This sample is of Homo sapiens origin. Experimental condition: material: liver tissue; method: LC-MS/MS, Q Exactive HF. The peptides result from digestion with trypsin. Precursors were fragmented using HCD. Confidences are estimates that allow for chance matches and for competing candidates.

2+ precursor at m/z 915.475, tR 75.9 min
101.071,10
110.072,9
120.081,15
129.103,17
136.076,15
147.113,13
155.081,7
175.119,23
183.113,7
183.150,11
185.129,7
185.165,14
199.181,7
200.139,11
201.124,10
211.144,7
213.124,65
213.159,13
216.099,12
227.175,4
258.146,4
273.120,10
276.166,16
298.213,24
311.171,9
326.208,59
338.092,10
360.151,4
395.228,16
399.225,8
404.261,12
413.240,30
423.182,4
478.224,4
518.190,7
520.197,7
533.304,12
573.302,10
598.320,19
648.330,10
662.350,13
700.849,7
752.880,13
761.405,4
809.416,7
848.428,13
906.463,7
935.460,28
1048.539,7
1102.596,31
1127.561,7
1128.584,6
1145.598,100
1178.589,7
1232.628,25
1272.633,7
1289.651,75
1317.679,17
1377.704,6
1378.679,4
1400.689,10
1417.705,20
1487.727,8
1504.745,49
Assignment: [Acetyl]-GLLSQGSPLSWEETKR
Probability: 0.99
Modified residues: acetylation on the N-terminus | Formula: C80H128N22O27 | Theoretical neutral mass: 1828.9319 Da | Matched intensity: 73% | Backbone bonds with an ion: 13 of 15 | Source protein: Glutamate--cysteine ligase catalytic subunit (GCLC, P48506) | Organism: Homo sapiens | Precursor neutral mass: 1828.935 Da | Order taken from the database: G1-L2, T14-K15
Fragment assignments: imm(Q) = 101.071; y1 = 175.119; int LS-H2O = 183.113; int PL-CO = 183.150; a2 = 185.129; int LL-CO = 199.181; int LS = 201.124; int PL = 211.144; b2 = 213.124; int SQ = 216.099; int LL = 227.175; int SQG = 273.120; a3 = 298.213; b3 = 326.208; int SQGS = 360.151; b4-H2O = 395.228; y3 = 404.261; b4 = 413.240; y4 = 533.304; y9 2+ = 573.302; b6 = 598.320; y5 = 662.350; y12-NH3 2+ = 700.849; y13 2+ = 752.880; y14 2+ = 809.416; y6 = 848.428; precursor-H2O 2+ = 906.463; y7 = 935.460; y8 = 1048.539; y9 = 1145.598; y10 = 1232.628; y11-NH3 = 1272.633; y11 = 1289.651; y12-NH3 = 1400.689; y12 = 1417.705; y13-NH3 = 1487.727; y13 = 1504.745